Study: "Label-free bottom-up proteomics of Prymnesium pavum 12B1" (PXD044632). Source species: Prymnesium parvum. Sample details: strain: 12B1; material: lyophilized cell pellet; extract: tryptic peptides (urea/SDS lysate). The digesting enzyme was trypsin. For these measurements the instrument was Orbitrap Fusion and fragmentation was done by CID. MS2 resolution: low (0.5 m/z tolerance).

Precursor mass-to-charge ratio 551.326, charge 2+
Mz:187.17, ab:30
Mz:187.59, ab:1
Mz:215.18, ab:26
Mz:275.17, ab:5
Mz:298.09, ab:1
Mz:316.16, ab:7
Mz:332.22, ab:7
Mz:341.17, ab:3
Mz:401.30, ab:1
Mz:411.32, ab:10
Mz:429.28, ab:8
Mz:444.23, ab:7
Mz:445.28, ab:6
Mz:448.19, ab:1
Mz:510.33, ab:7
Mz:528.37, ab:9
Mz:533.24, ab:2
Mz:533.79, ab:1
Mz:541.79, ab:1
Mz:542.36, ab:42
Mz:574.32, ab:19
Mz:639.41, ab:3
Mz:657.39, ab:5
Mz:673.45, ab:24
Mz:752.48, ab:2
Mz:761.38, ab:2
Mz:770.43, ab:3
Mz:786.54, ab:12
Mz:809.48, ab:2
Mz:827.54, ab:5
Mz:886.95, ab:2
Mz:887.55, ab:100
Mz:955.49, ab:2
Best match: TITLVEIGGAK, 0.99
Intensity explained: 94%
Bonds covered: 8 of 10
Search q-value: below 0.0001
Source protein: Urease (AB1Y20_023302, A0AB34JCS5)
Neutral mass: 1100.637 Da
Residues the ladder does not order: T1-I2, G9-A10
Peak identities:
187.17,a2
215.18,b2
275.17,y3
316.16,b3
332.22,y4
401.30,a4
411.32,b4-H2O
429.28,b4
444.23,y9²⁺
510.33,b5-H2O
528.37,b5
542.36,p-H2O²⁺
574.32,y6
639.41,b6-H2O
657.39,b6
673.45,y7
752.48,b7-H2O
770.43,b7
786.54,y8
809.48,b8-H2O
827.54,b8
887.55,y9
955.49,b10